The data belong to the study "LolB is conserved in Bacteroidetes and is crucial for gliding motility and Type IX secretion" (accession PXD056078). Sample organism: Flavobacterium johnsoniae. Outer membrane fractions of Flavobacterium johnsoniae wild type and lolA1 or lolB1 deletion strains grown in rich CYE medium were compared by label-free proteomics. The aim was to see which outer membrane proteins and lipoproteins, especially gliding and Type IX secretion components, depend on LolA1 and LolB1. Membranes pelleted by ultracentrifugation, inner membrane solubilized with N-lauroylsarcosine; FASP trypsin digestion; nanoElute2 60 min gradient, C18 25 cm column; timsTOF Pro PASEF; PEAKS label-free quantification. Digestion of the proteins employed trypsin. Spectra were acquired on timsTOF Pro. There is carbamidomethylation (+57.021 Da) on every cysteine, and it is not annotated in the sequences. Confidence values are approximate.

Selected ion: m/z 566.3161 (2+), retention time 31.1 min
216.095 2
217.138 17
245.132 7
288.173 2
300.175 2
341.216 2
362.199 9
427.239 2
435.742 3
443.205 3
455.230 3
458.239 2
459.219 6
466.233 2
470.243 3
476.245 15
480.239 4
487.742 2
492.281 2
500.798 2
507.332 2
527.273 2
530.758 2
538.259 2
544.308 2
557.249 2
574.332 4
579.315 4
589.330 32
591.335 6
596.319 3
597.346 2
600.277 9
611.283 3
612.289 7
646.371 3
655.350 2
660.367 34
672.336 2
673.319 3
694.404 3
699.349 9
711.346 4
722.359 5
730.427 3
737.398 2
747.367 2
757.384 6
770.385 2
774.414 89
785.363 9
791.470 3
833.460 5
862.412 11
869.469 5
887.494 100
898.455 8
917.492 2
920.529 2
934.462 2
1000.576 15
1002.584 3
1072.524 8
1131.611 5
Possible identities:
  MIINALNSGAK: almost certain
Chemical formula: C48H86N14O15S; Theoretical neutral mass: 1130.6118 Da; Precursor mass error: +5.2 ppm; Cleavages seen: 7 of 10; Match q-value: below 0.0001; Residues whose order the peaks leave open: S8-K11
Marked peaks:
217.138,a2
245.132,b2
341.216,int. IIN
362.199,y4
435.742,y9-NH3(2+)
455.230,b4-NH3
458.239,y5-H2O
459.219,y5-NH3
476.245,y5
492.281,y10-NH3(2+)
500.798,y10(2+)
589.330,y6
660.367,y7
757.384,y8-NH3
774.414,y8
887.494,y9
1000.576,y10
1131.611,p